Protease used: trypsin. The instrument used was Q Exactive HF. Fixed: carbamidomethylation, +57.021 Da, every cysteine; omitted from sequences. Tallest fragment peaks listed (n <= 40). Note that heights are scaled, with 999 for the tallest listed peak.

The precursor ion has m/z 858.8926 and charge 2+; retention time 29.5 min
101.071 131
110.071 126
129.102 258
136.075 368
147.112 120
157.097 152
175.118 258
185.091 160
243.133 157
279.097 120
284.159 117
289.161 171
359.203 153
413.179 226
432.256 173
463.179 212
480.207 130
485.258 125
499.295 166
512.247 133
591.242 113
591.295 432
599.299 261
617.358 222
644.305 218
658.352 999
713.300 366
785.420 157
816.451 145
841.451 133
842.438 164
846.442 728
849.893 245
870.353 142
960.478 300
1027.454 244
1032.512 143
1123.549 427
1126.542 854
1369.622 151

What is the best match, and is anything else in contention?
SPYDQPDEGLQQPSR (confidence 99%)

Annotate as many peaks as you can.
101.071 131 Imm-Q
110.071 126 ?
129.102 258 ?
136.075 368 Imm-Y
147.112 120 ?
157.097 152 a2
175.118 258 y1
185.091 160 b2
243.133 157 ?
279.097 120 ?
284.159 117 ?
289.161 171 ?
359.203 153 y3
413.179 226 ?
432.256 173 ?
463.179 212 b4
480.207 130 ?
485.258 125 ?
499.295 166 ?
512.247 133 ?
591.242 113 b5
591.295 432 ?
599.299 261 ?
617.358 222 ?
644.305 218 ?
658.352 999 ?
713.300 366 ?
785.420 157 y7
816.451 145 ?
841.451 133 ?
842.438 164 ?
846.442 728 ?
849.893 245 precursor-H2O^2
870.353 142 ?
960.478 300 ?
1027.454 244 ?
1032.512 143 ?
1123.549 427 ?
1126.542 854 y10
1369.622 151 y12

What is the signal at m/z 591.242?
Assignment for m/z 591.242: b5, i.e. the first 5 residues (SPYDQ), charge 1+.

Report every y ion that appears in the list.
y1, y3, y7, y10 and y12.